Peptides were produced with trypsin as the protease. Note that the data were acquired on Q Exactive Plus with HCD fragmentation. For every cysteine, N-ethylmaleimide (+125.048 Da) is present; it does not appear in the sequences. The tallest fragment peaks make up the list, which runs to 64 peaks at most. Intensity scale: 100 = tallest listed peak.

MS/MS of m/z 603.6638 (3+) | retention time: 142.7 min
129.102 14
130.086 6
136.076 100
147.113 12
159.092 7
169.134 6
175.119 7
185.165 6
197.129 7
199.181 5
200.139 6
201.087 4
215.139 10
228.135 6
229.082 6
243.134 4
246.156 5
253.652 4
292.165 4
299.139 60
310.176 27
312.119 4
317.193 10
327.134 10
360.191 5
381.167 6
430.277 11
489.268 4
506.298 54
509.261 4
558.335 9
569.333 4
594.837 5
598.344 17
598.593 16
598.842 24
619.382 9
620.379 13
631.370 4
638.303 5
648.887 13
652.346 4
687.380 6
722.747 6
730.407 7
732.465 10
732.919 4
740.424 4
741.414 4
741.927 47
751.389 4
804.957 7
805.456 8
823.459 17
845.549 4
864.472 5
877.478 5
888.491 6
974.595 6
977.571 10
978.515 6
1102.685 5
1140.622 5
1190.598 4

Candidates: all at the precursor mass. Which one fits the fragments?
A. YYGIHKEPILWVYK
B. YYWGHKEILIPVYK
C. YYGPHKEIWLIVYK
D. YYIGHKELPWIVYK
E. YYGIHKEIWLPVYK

B, peptide YYWGHKEILIPVYK.

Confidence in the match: 0.99
Identified fragments: 129.102 y1-H2O; 130.086 y1-NH3; 136.076 immonium Y; 147.113 y1; 159.092 immonium W; 169.134 PV-CO internal; 197.129 PV internal; 215.139 EI-CO internal; 243.134 EI internal; 253.652 y4 2+; 292.165 y2-H2O; 299.139 a2; 310.176 y2; 327.134 b2; 360.191 PVY internal; 381.167 WGH internal; 489.268 y4-NH3; 506.298 y4; 509.261 WGHK internal; 619.382 y5; 620.379 y10 2+; 648.887 y11 2+; 652.346 b10 2+; 732.465 y6; 732.919 y12-H2O 2+; 741.927 y12 2+; 823.459 y13 2+; 845.549 y7; 974.595 y8; 1102.685 y9; 1190.598 b9